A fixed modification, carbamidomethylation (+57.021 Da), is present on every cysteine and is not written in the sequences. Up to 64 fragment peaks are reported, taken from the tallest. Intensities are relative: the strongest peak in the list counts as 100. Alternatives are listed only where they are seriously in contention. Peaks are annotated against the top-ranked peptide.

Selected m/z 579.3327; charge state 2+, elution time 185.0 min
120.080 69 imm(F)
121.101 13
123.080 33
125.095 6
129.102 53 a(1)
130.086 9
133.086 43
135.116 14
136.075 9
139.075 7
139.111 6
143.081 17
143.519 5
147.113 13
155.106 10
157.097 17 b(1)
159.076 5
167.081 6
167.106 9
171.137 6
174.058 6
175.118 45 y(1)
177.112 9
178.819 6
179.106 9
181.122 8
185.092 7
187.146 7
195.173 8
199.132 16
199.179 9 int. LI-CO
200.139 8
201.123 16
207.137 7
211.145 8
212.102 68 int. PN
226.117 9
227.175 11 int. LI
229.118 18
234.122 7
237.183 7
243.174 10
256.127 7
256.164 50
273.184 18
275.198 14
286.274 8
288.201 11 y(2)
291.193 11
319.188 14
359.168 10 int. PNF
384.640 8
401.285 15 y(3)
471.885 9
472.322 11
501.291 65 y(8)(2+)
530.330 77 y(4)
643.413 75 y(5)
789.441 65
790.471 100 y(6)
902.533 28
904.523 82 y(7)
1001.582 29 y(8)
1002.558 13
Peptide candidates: {"(carb)-LPNFLELIR": 0.99}
Modified residues: carbamylation on the N-terminus | Theoretical neutral mass: 1156.6604 Da | Mass error: -8.3 ppm | Matched intensity: 54% | Taxon: Homo sapiens | Observed mass: 1156.651 Da | Order not fixed by the main ion series: none

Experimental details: Derived from Homo sapiens. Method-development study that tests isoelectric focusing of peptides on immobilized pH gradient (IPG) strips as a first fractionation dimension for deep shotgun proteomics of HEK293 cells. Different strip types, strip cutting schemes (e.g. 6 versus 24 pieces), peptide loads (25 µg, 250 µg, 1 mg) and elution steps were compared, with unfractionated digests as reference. Sample details: run type: fraction series; strain: HEK293; material: cells; dose: 1 mg peptide; fraction: 01. Digestion: trypsin. Acquired with HCD fragmentation.